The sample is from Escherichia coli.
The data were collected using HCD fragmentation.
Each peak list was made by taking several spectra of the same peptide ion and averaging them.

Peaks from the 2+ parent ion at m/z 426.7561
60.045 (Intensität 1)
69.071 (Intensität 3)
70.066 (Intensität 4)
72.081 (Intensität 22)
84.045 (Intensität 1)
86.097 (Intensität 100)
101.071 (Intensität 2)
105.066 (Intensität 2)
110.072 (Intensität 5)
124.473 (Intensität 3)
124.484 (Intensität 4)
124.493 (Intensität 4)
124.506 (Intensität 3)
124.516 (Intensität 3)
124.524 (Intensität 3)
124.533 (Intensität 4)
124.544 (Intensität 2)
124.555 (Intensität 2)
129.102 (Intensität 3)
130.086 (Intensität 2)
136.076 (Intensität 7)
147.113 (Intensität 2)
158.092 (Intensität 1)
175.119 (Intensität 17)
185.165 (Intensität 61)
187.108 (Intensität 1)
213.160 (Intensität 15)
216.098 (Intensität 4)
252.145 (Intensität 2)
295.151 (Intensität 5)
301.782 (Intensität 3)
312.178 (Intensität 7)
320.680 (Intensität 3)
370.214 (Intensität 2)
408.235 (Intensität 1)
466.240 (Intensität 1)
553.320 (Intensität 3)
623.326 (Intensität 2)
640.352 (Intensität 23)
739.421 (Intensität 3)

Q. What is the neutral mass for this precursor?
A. Taking the proton mass 1.00728 off the m/z and then multiplying by 2 gives 851.498 Da.

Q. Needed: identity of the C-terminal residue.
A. Residue: arginine (R).

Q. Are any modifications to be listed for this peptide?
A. Nope.

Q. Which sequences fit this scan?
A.
1. IVSQLHR (99%)

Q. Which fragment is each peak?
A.
| m/z | ion |
|---|---|
| 86.097 | imm(L/I) |
| 185.165 | a2 |
| 640.352 | y5 |
| 72.081 | imm(V) |
| 175.119 | y1 |
| 213.160 | b2 |
| 312.178 | y2 |
| 295.151 | y2-NH3 |
| 110.072 | imm(H) |
| 216.098 | int. SQ |
| 739.421 | y6 |
| 553.320 | y4 |
| 320.680 | y5²⁺ |
| 101.071 | imm(Q) |
| 623.326 | y5-NH3 |
| 370.214 | y6²⁺ |
| 187.108 | int. VS |
| 60.045 | imm(S) |
| 408.235 | y3-NH3 |
| 84.045 | imm(Q-NH3) |
| 466.240 | int. SQLH |
| 158.092 | y1-NH3 |

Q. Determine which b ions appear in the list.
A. b2.